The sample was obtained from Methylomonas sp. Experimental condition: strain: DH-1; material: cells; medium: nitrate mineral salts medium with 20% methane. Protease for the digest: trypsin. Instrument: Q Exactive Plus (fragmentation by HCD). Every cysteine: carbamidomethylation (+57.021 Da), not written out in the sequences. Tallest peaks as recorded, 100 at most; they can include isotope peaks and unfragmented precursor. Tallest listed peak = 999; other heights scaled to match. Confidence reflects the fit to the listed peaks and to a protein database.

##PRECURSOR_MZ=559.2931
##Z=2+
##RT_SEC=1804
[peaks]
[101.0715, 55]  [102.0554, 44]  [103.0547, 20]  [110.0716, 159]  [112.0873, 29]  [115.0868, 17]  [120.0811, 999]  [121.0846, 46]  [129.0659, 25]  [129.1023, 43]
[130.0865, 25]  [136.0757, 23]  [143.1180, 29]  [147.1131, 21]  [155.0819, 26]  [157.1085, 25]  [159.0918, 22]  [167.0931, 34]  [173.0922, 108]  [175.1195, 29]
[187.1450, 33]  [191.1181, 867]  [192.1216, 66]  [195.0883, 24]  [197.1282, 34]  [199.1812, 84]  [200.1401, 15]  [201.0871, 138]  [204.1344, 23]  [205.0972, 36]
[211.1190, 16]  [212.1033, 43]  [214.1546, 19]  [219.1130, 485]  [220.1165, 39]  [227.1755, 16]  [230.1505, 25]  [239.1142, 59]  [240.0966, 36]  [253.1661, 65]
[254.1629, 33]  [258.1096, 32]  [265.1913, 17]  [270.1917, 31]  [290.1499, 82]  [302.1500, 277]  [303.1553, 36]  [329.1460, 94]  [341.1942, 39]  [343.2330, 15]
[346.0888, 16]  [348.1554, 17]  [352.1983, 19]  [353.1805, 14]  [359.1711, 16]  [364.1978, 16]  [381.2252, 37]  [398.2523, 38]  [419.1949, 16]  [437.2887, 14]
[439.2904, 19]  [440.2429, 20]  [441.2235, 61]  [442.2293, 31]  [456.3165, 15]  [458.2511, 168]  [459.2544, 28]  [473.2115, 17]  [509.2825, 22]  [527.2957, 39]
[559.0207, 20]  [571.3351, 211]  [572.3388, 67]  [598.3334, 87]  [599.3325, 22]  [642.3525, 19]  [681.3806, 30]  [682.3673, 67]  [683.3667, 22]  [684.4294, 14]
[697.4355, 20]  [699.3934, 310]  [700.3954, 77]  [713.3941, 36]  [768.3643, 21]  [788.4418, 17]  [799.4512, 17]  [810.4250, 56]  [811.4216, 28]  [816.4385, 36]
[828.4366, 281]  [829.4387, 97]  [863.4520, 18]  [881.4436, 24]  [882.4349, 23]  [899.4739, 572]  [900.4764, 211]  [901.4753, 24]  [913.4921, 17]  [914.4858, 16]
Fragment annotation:
101.0715	immonium Q
102.0554	immonium E
112.0873	immonium R-17
120.0811	immonium F
121.0846	immonium F M+1
159.0918	immonium W
173.0922	int(AE-28)
191.1181	a2
192.1216	a2 M+1
201.0871	int(AE)
205.0972	y1
219.1130	b2
220.1165	b2 M+1
240.0966	int(EQ-18)
254.1629	int(RP)
258.1096	int(EQ)
270.1917	int(IR)
290.1499	b3
302.1500	y2
303.1553	y2 M+1
329.1460	int(AEQ)
348.1554	int(FAE)
398.2523	int(QIR)
419.1949	b4
440.2429	y3-18
441.2235	y3-17
442.2293	int(AEQI)
458.2511	y3
459.2544	y3 M+1
527.2957	int(EQIR)
571.3351	y4
572.3388	y4 M+1
682.3673	y5-17
683.3667	y5-17 M+1
699.3934	y5
700.3954	y5 M+1
788.4418	a7
810.4250	y6-18
811.4216	y6-18 M+1
816.4385	b7
828.4366	y6
829.4387	y6 M+1
899.4739	y7
900.4764	y7 M+1
901.4753	y7 M+2
913.4921	b8
Leading candidate: AFAEQIRPW (confidence 99%)
Modified residues: none
Calculated mass: 1116.5716 Da
Mass error: +0.0 ppm
Matched intensity: 79%
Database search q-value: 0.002